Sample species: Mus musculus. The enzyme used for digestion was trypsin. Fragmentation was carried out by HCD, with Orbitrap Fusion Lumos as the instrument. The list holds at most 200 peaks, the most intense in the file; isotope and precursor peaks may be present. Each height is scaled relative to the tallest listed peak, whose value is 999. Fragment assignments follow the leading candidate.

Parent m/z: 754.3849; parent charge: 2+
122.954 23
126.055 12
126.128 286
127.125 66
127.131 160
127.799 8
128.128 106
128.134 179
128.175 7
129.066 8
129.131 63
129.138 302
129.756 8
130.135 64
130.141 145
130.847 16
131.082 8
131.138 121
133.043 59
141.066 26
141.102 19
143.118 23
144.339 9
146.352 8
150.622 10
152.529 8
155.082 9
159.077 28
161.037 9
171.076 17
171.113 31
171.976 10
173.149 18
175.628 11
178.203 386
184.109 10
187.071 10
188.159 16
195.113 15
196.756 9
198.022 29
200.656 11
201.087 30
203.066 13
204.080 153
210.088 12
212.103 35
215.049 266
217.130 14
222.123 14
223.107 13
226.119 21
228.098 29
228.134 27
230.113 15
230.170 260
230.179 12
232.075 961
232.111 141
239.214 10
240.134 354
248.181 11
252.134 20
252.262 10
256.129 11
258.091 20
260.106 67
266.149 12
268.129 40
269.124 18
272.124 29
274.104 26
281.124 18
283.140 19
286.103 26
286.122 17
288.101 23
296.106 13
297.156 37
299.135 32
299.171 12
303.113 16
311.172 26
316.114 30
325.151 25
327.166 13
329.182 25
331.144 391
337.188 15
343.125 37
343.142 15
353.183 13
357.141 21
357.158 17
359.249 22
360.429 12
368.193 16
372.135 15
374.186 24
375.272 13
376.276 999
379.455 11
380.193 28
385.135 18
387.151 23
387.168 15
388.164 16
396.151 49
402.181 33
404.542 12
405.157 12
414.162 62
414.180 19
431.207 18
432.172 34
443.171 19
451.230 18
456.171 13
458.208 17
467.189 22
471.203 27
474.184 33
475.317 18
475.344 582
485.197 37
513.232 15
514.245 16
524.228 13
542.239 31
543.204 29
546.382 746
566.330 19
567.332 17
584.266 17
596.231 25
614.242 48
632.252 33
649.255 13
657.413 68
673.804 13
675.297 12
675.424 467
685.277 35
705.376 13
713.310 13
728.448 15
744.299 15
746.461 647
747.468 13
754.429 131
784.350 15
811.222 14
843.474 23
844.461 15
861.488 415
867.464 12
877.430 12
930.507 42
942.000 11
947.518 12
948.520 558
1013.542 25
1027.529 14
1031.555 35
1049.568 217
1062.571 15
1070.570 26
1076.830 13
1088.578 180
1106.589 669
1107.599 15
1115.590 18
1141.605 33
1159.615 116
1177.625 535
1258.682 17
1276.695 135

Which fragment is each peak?
mz,ion
376.276,y1 +K(tmt)
475.344,y2 +V
546.382,y3 +A
675.424,y4 +E
746.461,y5 +A
861.488,y6 +D
948.520,y7 +S
1049.568,y8 +T
1106.589,y9 +G
1177.625,y10 +A
1276.695,y11 +V
232.075,b2 +AC(cam)
331.144,b3 +V
402.181,b4 +A
359.249,y1-17
657.413,y4-18
728.448,y5-18
843.474,y6-18
844.461,y6-17
930.507,y7-18
1031.555,y8-18
1088.578,y9-18
1159.615,y10-18
1258.682,y11-18
542.239,b6-18
744.299,b8-18
204.080,a2
374.186,a4
129.066,int(AG)
131.082,int(GT-28)
141.066,int(GT-18)
143.118,int(VA-28)
159.077,int(GT)
171.113,int(VA)
187.071,int(DA)
201.087,int(AE)
203.066,int(SD)
212.103,int(AGT-18)
228.134,int(VAG)
230.113,int(AGT)
232.111,int(C(cam)V-28)
260.106,int(C(cam)V)
272.124,int(AEA)
274.104,int(SDA)
316.114,int(DAE)
329.182,int(VAGT)
387.151,int(DAEA)
388.164,int(C(cam)VAG)
133.043,imm C(cam)
230.170,cleaved tag
126.128,tag reporter
127.125,tag reporter
127.131,tag reporter
128.128,tag reporter
128.134,tag reporter
129.131,tag reporter
129.138,tag reporter
130.135,tag reporter
130.141,tag reporter
131.138,tag reporter
747.468,y5 13C
1107.599,y9 13C

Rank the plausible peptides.
AC(cam)VAGTSDAEAVK(tmt)
Assignment confidence: almost certain, 99%

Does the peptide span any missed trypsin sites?
None present.

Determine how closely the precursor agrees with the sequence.
Compared with the calculated m/z (754.3848), the error amounts to +0.1 ppm.

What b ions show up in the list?
b2, b3 and b4.

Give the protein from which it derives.
Kinectin (Ktn1, Q61595), residues 1080 to 1092; the same sequence is also encoded elsewhere (other genes: 1).